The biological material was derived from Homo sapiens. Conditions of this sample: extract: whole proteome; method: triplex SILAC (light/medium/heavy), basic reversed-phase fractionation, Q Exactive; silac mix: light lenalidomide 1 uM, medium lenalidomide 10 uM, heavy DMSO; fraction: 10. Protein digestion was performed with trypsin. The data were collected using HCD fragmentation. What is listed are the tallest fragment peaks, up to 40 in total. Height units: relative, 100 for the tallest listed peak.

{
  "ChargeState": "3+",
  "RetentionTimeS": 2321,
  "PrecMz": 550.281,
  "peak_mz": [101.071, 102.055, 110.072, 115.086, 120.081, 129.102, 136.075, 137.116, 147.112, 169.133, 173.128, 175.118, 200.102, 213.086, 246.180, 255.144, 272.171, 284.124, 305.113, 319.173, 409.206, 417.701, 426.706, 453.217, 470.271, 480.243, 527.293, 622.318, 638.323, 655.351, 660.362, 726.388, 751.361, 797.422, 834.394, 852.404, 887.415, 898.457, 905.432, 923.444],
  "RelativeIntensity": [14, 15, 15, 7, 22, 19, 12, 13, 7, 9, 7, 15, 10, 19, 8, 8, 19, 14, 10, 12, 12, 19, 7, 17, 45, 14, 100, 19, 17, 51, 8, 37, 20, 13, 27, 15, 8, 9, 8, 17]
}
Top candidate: APDPVAAETAAQGPTPR
Conf.: 98%
Alternatives: nothing close
PTMs: none
Molecular formula: C70H113N21O25
Intensity explained: 73%
From protein: Acyl-CoA (8-3)-desaturase (FADS1, O60427)
Position in protein: 2-18
Measured neutral mass: 1647.821 Da
Order not fixed by the main ion series: A1-D3, P4-V5, P14-T15
Fragment ions:
m/z 101.071: imm(Q)
m/z 102.055: imm(E)
m/z 175.118: y1
m/z 200.102: int(AQ)
m/z 213.086: int(PD)
m/z 255.144: y2-NH3
m/z 272.171: y2
m/z 284.124: b3
m/z 319.173: y6-H2O++
m/z 409.206: int(PDPV)
m/z 470.271: y4
m/z 480.243: b5
m/z 527.293: y5
m/z 622.318: b7
m/z 638.323: y6-NH3
m/z 655.351: y6
m/z 726.388: y7
m/z 751.361: b8
m/z 797.422: y8
m/z 834.394: b9-H2O
m/z 852.404: b9
m/z 905.432: b10-H2O
m/z 923.444: b10